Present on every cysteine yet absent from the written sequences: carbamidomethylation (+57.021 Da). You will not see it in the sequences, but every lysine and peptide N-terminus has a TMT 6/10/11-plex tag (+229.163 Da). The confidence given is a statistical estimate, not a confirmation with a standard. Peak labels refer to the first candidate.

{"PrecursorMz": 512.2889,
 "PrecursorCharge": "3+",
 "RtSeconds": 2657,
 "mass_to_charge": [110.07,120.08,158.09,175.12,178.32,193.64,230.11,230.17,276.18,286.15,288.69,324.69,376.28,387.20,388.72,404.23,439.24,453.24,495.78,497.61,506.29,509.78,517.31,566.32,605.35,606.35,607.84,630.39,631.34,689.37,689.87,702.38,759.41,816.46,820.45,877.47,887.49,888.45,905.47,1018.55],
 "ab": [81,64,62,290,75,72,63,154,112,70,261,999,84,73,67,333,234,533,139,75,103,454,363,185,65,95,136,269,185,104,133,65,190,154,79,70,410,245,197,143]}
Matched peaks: 175.12 (y1) | 404.23 (y3) | 517.31 (y4) | 630.39 (y5) | 816.46 (y7) | 887.49 (y8) | 193.64 (b1 2+) | 324.69 (b3 2+) | 388.72 (b5 2+) | 905.47 (b6) | 453.24 (b6 2+) | 1018.55 (b7) | 509.78 (b7 2+) | 566.32 (b8 2+) | 158.09 (y1-NH3) | 286.15 (y2-NH3) | 387.20 (y3-NH3) | 631.34 (b3-NH3) | 702.38 (b4-NH3) | 607.84 (b9-H2O 2+) | 877.47 (a6) | 506.29 (p-H2O 3+) | 230.11 (internal-TQ) | 120.08 (immonium F) | 230.17 (tag ion)
Putative IDs:
  RFDAGELITQR [0.99]
Modified residues: only the fixed ones; Matched intensity: 74%; Bond coverage: 8 of 10; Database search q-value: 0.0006; Protein match: Prohibitin 1 (PHB1, P35232); Species: Homo sapiens; Measured neutral mass: 1533.845 Da; Specificity: one end was not made by the enzyme; Order taken from the database: F2-D3, T9-Q10

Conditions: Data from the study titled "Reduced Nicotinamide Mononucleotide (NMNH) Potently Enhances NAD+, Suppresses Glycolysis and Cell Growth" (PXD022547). organism=Homo sapiens. Sample details: material: cultured cells. Protein digestion was performed with trypsin. The fragmentation method was HCD, and the measurements were made on Orbitrap Fusion Lumos.